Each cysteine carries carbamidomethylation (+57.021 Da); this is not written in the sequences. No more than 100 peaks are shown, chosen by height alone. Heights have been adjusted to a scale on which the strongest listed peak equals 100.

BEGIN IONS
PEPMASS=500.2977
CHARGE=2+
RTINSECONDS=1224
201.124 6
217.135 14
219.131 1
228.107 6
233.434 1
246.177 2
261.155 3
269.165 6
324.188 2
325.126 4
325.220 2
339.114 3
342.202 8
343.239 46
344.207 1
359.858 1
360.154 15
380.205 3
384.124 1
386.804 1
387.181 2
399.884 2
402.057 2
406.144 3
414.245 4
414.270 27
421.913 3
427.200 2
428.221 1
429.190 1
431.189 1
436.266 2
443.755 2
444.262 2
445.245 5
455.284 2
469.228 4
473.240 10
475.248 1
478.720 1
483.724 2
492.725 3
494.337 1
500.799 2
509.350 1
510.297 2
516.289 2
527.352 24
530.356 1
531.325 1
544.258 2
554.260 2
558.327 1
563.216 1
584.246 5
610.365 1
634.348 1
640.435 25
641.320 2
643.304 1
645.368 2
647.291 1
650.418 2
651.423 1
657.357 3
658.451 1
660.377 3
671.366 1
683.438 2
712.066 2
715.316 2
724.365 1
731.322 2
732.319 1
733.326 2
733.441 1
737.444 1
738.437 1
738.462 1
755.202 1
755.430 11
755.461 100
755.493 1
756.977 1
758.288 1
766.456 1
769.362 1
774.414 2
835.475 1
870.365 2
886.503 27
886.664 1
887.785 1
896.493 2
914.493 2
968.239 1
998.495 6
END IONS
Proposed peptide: LMDLLAPVK
Estimated probability: 99%
Mass error: -2.6 ppm
Explained intensity: 57%
Bonds covered: 7 of 8
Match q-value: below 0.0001
Taxon: Saccharomyces cerevisiae
Order taken from the database: V8-K9
Interpreted peaks: {"217.135": "a2", "246.177": "y2", "325.220": "y3-18", "342.202": "int. DLL", "360.154": "b3", "414.270": "y4", "443.755": "y8^2+", "445.245": "a4", "473.240": "b4", "527.352": "y5", "640.435": "y6", "657.357": "b6", "737.444": "y7-18", "738.437": "y7-17", "755.461": "y7", "835.475": "b8-18", "886.503": "y8"}

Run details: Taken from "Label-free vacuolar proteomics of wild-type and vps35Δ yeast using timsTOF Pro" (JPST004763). The material is from Saccharomyces cerevisiae. Isolated vacuoles digested with the iST kit; label-free DDA-PASEF on a timsTOF Pro; searched against UniProt yeast with PEAKS Studio X at 1% FDR. Experimental condition: strain: BY4741; material: isolated vacuoles; genotype: vps35 deletion; time: stationary phase. The protease used was trypsin. Acquisition was done on timsTOF Pro.